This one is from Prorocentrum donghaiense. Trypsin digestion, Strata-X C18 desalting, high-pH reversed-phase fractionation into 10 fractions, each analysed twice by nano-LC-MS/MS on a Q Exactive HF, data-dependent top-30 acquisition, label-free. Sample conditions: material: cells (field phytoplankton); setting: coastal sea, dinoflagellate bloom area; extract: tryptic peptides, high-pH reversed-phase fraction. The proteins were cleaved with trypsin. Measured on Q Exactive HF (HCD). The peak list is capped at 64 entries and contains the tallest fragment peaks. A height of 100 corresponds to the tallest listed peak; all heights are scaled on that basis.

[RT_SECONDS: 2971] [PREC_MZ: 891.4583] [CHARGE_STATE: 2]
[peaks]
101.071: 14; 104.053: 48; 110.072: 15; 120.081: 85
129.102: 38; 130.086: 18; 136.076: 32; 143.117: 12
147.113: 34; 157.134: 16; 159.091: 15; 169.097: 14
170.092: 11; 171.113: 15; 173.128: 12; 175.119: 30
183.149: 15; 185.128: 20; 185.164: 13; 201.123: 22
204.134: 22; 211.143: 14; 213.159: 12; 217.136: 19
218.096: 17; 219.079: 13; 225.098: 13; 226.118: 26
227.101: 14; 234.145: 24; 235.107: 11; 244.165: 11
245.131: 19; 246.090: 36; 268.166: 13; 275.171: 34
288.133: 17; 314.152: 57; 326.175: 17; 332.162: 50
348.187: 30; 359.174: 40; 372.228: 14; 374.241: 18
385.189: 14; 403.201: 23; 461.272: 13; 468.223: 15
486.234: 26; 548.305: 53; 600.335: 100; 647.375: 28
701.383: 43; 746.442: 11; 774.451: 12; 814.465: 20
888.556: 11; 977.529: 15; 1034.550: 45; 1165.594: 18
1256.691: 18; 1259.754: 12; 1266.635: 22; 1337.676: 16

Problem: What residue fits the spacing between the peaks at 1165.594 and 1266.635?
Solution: The gap amounts to 101.041; the matching residue is threonine (T) at residue mass 101.048.

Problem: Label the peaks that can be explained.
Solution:
| m/z | ion |
|---|---|
| 104.053 | immonium M |
| 129.102 | y1-H2O+ |
| 130.086 | y1-NH3+ |
| 136.076 | immonium Y |
| 143.117 | int(VA-CO) |
| 147.113 | y1+ |
| 157.134 | int(LA-CO) |
| 171.113 | int(VA) |
| 173.128 | a2+ |
| 185.128 | int(LA) |
| 201.123 | b2+ |
| 204.134 | y2+ |
| 217.136 | int(ML-CO) |
| 219.079 | int(SM) |
| 227.101 | int(PE) |
| 245.131 | int(ML) |
| 275.171 | y3+ |
| 314.152 | b3-H2O+ |
| 332.162 | b3+ |
| 374.241 | y4+ |
| 403.201 | int(SMLA) |
| 600.335 | y6+ |
| 701.383 | y7+ |
| 814.465 | y8+ |
| 977.529 | y9+ |
| 1034.550 | y10+ |
| 1165.594 | y11+ |
| 1266.635 | y12+ |
| 1337.676 | y13+ |

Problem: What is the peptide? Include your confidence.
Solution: ISMLATMGYITPEVAGK
Confidence: confident
Close rivals: -

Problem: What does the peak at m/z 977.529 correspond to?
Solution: The ion y9+ accounts for m/z 977.529: the last 9 residues (YITPEVAGK), charge 1+.

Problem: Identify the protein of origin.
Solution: Uncharacterized protein (PCOR1329_LOCUS49096, A0ABN9ULF9, Prorocentrum cordatum), residues 72 to 88 (shared; other genes: 4).